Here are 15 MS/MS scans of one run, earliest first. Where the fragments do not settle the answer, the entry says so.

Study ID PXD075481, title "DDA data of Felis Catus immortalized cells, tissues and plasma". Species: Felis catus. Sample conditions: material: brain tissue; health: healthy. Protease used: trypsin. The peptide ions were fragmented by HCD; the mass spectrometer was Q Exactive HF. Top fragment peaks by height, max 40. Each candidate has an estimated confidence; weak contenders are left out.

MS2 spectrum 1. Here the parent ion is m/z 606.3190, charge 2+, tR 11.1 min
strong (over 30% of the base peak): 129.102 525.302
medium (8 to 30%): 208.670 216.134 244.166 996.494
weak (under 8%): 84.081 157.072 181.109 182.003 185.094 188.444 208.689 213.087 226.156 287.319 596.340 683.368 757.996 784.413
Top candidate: SKPDTSAPPSPK
P(correct): 99%
Ions assigned: 84.081 = imm(K-NH3); 129.102 = y1-H2O; 216.134 = b2; 226.156 = y2-H2O; 244.166 = y2; 525.302 = y5; 596.340 = y6; 683.368 = y7; 784.413 = y8; 996.494 = y10

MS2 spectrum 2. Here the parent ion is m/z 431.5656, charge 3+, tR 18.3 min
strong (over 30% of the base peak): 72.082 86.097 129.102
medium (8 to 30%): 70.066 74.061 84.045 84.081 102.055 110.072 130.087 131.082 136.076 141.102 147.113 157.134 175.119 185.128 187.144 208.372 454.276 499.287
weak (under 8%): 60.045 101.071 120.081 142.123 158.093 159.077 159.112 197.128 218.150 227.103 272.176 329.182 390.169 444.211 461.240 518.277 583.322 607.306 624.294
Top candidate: KVVGDVAYNEAK
P(correct): 90%
Ions assigned: 72.082 = imm(V); 74.061 = y1^2; 84.045 = imm(E-H2O); 84.081 = imm(K-NH3); 102.055 = imm(E); 129.102 = y1-H2O; 130.087 = y1-NH3; 136.076 = imm(Y); 147.113 = y1; 218.150 = y2; 329.182 = y3-H2O; 444.211 = y4-NH3; 461.240 = y4; 499.287 = b5; 624.294 = y5

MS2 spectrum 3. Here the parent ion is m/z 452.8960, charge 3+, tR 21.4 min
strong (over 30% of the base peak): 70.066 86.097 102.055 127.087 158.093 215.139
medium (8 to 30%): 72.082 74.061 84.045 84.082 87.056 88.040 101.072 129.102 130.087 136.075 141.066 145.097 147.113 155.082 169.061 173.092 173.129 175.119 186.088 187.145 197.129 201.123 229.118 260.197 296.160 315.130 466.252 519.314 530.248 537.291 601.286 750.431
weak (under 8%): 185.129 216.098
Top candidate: NAEIAGSIAAHM[Oxidation]R
P(correct): 90%
Ions assigned: 84.045 = imm(E-H2O); 86.097 = imm(L/I); 87.056 = a1; 102.055 = imm(E); 158.093 = a2; 169.061 = b2-NH3; 175.119 = y1; 186.088 = b2; 216.098 = internal AGS; 315.130 = b3; 466.252 = y4-CH4SO; 530.248 = y4; 537.291 = y5-CH4SO; 601.286 = y5

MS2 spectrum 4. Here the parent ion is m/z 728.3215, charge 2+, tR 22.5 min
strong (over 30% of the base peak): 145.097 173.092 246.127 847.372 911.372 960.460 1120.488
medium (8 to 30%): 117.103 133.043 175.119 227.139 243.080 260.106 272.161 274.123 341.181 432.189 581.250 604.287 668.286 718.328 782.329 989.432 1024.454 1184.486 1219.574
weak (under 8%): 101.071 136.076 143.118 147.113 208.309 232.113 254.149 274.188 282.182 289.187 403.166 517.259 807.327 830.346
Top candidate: TAVC[Carbamidomethyl]IENSC[Carbamidomethyl]M[Oxidation]VR
P(correct): 99%
Ions assigned: 133.043 = imm(C(cam)); 145.097 = a2; 173.092 = b2; 175.119 = y1; 232.113 = internal VC[Carbamidomethyl]-CO; 246.127 = internal C[Carbamidomethyl]I-CO; 254.149 = b3-H2O; 260.106 = internal VC[Carbamidomethyl]; 272.161 = b3; 274.123 = internal C[Carbamidomethyl]I; 274.188 = y2; 403.166 = internal C[Carbamidomethyl]IE; 432.189 = b4; 517.259 = y4-CH4SO; 581.250 = y4; 604.287 = y5-CH4SO; 668.286 = y5; 718.328 = y6-CH4SO; 782.329 = y6; 847.372 = y7-CH4SO; 911.372 = y7; 960.460 = y8-CH4SO; 1024.454 = y8; 1120.488 = y9-CH4SO; 1184.486 = y9

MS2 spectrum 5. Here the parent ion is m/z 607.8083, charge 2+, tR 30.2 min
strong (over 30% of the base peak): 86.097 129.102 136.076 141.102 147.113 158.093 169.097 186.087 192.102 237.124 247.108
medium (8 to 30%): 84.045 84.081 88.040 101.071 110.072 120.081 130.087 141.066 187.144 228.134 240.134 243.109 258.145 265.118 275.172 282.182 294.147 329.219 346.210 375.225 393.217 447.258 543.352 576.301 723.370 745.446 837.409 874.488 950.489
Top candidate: YTLNFETAQK
P(correct): 99%
Ions assigned: 84.045 = imm(E-H2O); 84.081 = imm(K-NH3); 86.097 = imm(L/I); 101.071 = imm(Q); 120.081 = imm(F); 129.102 = y1-H2O; 130.087 = y1-NH3; 136.076 = imm(Y); 147.113 = y1; 228.134 = internal LN; 237.124 = a2; 247.108 = b2-H2O; 258.145 = y2-NH3; 265.118 = b2; 275.172 = y2; 346.210 = y3; 447.258 = y4; 576.301 = y5; 723.370 = y6; 837.409 = y7; 950.489 = y8
Likely interfering peptide: NAGVEGSLIVEK (2+, m/z 608.33): 186.087 = b2; 243.109 = b3; 375.225 = y3; 745.446 = y7; 874.488 = y8

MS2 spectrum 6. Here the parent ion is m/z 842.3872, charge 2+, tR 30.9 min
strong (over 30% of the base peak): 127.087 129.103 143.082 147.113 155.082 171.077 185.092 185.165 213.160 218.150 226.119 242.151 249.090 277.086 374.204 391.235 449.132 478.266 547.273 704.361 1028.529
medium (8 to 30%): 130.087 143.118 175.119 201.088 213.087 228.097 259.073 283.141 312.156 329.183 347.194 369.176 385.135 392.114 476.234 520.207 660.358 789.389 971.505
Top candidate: GISC[Carbamidomethyl]M[Oxidation]NTTVPESPFK
P(correct): 90%
Ions assigned: 129.103 = y1-H2O; 130.087 = y1-NH3; 143.118 = a2; 147.113 = y1; 374.204 = y3-NH3; 391.235 = y3; 478.266 = y4; 704.361 = y6

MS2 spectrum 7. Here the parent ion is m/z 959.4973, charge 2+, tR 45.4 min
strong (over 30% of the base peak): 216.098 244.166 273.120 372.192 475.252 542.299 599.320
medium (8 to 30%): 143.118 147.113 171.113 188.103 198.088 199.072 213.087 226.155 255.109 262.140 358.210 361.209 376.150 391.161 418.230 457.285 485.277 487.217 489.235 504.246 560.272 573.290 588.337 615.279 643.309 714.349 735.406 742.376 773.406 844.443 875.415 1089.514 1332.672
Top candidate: NTGIEAPDYLATVDVDPK
P(correct): 90%
Ions assigned: 147.113 = y1; 188.103 = a2; 198.088 = b2-H2O; 199.072 = b2-NH3; 216.098 = b2; 226.155 = y2-H2O; 244.166 = y2; 255.109 = b3-H2O; 273.120 = b3; 376.150 = internal PDY; 489.235 = internal PDYL; 560.272 = internal PDYLA; 573.290 = y5; 773.406 = y7; 844.443 = y8; 1332.672 = y12

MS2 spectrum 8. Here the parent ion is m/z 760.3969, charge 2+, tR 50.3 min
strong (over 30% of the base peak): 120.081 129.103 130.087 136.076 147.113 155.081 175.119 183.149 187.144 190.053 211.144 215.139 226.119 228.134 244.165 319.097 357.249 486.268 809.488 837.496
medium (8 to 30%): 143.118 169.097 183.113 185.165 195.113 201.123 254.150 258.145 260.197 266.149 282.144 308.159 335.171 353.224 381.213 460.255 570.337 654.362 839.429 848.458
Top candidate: [Gln->pyro-Glu]-QVPILM[Oxidation]VTSGGYQK
P(correct): 60%
Other candidates: LPAAGGGGGGGGAPGEPLK - 20%
Ions assigned for the first candidate: 129.103 = y1-H2O; 130.087 = y1-NH3; 136.076 = imm(Y); 147.113 = y1; 183.113 = a2; 258.145 = y2-NH3; 308.159 = b3; 839.429 = y8

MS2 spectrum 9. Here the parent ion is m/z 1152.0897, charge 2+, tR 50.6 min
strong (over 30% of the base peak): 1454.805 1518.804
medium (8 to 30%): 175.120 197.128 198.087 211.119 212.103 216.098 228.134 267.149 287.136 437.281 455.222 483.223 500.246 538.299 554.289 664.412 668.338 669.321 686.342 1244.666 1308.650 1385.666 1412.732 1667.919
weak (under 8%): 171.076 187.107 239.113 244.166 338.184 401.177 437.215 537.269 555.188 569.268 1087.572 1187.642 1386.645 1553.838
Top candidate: VSVNTANVPLGPQLM[Oxidation]EVTVYR
P(correct): 90%
Ions assigned: 175.120 = y1; 187.107 = b2; 287.136 = internal NTA; 338.184 = y2; 401.177 = internal NTAN; 538.299 = y4; 554.289 = b6-H2O; 668.338 = b7-H2O; 669.321 = b7-NH3; 686.342 = b7; 1187.642 = y10-CH4SO; 1244.666 = y11-CH4SO; 1308.650 = y11; 1454.805 = y13-CH4SO; 1518.804 = y13; 1667.919 = y15-CH4SO

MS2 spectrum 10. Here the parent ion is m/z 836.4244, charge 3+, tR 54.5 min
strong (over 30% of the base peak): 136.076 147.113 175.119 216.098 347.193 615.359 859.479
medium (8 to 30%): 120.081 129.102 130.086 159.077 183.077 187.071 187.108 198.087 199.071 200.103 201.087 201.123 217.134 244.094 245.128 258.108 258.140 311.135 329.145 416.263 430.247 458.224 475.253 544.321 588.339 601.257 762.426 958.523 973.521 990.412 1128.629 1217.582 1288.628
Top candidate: VSNGAGTM[Oxidation]SVSLVADENPFAQGALR
P(correct): 90%
Ions assigned: 120.081 = imm(F); 175.119 = y1; 187.108 = b2; 416.263 = y4; 430.247 = y8^2; 544.321 = y5; 615.359 = y6; 762.426 = y7; 859.479 = y8; 973.521 = y9; 990.412 = b11-NH3; 1217.582 = y11; 1288.628 = y12

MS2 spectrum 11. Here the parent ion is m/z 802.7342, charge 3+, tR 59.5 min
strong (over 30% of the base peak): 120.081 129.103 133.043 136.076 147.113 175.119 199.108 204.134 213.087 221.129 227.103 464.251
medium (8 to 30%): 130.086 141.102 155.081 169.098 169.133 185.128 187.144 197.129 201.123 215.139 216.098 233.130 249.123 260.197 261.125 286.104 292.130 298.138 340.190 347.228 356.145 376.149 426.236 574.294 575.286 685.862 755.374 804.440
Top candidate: EATFNSLLC[Carbamidomethyl]PPDTGVSEQLSLK
P(correct): 60%
Ions assigned: 120.081 = imm(F); 129.103 = y1-H2O; 130.086 = y1-NH3; 133.043 = imm(C(cam)); 147.113 = y1; 260.197 = y2; 347.228 = y3; 685.862 = y13^2; 804.440 = y7

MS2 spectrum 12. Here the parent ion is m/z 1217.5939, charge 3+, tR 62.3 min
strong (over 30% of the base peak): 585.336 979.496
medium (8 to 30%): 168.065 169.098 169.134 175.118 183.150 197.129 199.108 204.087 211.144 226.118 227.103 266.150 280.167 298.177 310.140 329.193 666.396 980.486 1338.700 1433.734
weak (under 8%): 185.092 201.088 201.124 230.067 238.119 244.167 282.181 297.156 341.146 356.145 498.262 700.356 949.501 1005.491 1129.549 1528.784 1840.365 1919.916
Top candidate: AEPAPVASSAPPASSLYSSPVTSSAPLAEDIDPELAR
P(correct): 60%
Ions assigned: 175.118 = y1; 201.088 = b2; 266.150 = internal PAP; 280.167 = internal PVT-H2O; 282.181 = internal APL; 298.177 = internal PVT; 585.336 = y5; 700.356 = y6; 1338.700 = y12; 1433.734 = b16

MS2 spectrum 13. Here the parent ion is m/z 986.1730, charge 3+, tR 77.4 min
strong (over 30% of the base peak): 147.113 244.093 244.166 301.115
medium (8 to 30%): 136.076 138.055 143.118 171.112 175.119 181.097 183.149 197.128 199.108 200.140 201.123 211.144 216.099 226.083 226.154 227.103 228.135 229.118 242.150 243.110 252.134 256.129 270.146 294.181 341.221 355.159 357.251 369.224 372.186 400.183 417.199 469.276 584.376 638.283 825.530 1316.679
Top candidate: NEGVSSVLLGASSADQLM[Oxidation]ENIGAIQVLPK
P(correct): 90%
Ions assigned: 143.118 = internal LG-CO; 147.113 = y1; 171.112 = internal LG; 183.149 = internal LP-CO; 200.140 = internal NI-CO; 211.144 = internal LP; 216.099 = a2; 226.083 = b2-H2O; 226.154 = y2-H2O; 228.135 = internal NI; 242.150 = internal QL; 244.093 = b2; 244.166 = y2; 301.115 = b3; 341.221 = internal IQV; 357.251 = y3; 372.186 = a4; 400.183 = b4; 584.376 = y5

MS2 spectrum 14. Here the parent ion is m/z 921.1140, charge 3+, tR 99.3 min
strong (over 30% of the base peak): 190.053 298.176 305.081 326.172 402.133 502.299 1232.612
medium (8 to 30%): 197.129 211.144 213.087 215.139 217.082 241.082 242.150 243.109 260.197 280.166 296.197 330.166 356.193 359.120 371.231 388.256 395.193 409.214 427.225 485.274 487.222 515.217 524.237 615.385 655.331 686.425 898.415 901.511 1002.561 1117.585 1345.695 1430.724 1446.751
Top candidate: [Acetyl]-M[Oxidation]DPLSELQDDLTLDDTSQALNQLK
P(correct): 99%
Ions assigned: 190.053 = b1; 197.129 = internal LT-H2O; 211.144 = internal PL; 213.087 = internal DP; 215.139 = internal LT; 217.082 = internal SE; 241.082 = b2-CH4SO; 242.150 = internal LQ; 243.109 = internal NQ; 260.197 = y2; 280.166 = internal PLS-H2O; 298.176 = internal PLS; 305.081 = b2; 326.172 = internal DPL; 330.166 = internal LSE; 356.193 = internal LNQ; 359.120 = internal QDD; 371.231 = y3-NH3; 388.256 = y3; 402.133 = b3; 485.274 = y4-NH3; 487.222 = a4; 502.299 = y4; 515.217 = b4; 615.385 = y5; 686.425 = y6; 901.511 = y8; 1002.561 = y9; 1117.585 = y10; 1232.612 = y11; 1345.695 = y12; 1446.751 = y13

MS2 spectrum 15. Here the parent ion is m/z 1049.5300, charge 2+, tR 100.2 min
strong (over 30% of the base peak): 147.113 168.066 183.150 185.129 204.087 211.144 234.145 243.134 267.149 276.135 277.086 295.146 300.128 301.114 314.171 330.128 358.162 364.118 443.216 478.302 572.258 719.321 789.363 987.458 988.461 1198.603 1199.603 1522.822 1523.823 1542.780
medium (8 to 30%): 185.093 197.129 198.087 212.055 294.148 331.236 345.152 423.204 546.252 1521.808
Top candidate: ALELEPGAGLFVAQAGGADPSK
P(correct): 60%
Ions assigned: 147.113 = y1; 185.129 = b2; 234.145 = y2; 314.171 = b3; 1542.780 = y17